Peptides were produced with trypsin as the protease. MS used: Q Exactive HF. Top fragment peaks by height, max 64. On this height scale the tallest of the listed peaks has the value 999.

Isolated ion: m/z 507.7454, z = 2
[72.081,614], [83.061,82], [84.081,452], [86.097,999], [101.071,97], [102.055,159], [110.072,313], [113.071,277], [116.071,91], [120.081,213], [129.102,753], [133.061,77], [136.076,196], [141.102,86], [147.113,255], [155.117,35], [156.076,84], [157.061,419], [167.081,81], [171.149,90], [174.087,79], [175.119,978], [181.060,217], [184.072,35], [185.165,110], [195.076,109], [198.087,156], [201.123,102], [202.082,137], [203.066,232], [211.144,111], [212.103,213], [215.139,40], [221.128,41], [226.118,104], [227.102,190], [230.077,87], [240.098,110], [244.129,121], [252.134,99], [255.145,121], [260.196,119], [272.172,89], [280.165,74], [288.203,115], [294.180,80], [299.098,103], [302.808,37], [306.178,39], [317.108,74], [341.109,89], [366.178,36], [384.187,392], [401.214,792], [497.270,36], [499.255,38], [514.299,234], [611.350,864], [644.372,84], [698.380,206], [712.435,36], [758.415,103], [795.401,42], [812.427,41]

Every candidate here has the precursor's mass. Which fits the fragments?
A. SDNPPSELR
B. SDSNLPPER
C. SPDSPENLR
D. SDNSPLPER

D
b and y ions matched to peaks: 6 for A, 6 for B, 2 for C and 9 for D.

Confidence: 99%
Fragment matches:
86.097,imm L/I
175.119,y1
611.350,y5
401.214,y3
384.187,y3-17
514.299,y4
203.066,b2
698.380,y6
227.102,int(PE)
102.055,imm E
202.082,int(NS)
211.144,int(PL)
299.098,b3-18
230.077,int(DN)
174.087,int(NS-28)
317.108,b3
795.401,y7-17
812.427,y7
306.178,y5(2+)
497.270,y4-17
184.072,int(NS-18)